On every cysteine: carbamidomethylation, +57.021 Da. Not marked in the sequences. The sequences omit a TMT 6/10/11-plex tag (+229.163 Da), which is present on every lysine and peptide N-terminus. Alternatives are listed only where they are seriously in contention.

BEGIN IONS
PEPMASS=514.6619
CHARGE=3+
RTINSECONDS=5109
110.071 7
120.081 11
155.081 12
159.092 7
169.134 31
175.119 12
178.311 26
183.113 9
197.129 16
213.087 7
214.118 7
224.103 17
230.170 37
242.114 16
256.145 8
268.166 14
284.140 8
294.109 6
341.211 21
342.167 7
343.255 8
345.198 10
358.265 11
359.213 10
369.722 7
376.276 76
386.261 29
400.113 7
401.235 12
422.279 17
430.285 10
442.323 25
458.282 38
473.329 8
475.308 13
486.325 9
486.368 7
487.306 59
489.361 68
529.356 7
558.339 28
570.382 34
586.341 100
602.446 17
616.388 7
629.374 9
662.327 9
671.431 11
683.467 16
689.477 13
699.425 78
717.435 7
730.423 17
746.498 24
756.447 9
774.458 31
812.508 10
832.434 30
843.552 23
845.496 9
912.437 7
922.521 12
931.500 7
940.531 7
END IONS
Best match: EVQLPGSLLK, possible; EVQIPGSLLK, possible
Precursor neutral mass: 1540.964 Da
Interpreted peaks, taking the likeliest candidate: internal PG 155.081, internal PGS-H2O 224.103, tag ion 230.170, internal PGS 242.114, internal LPG 268.166, y1-H2O 358.265, b1 359.213, y1 376.276, y6++ 422.279, a2 430.285, b2 458.282, y2 489.361, b3 586.341, y3 602.446, a4 671.431, y4 689.477, b4 699.425, y5 746.498, y6 843.552, b7-H2O 922.521, b7 940.531

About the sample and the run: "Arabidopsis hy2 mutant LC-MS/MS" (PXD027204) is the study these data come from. organism=Arabidopsis thaliana. Recorded for this sample: strain: Col-4; material: seedlings; genotype: wild type; medium: half-strength Murashige and Skoog, 1% sucrose, agar; fraction: 5. Peptides were produced with trypsin as the protease. These are HCD spectra acquired on Orbitrap Fusion Lumos.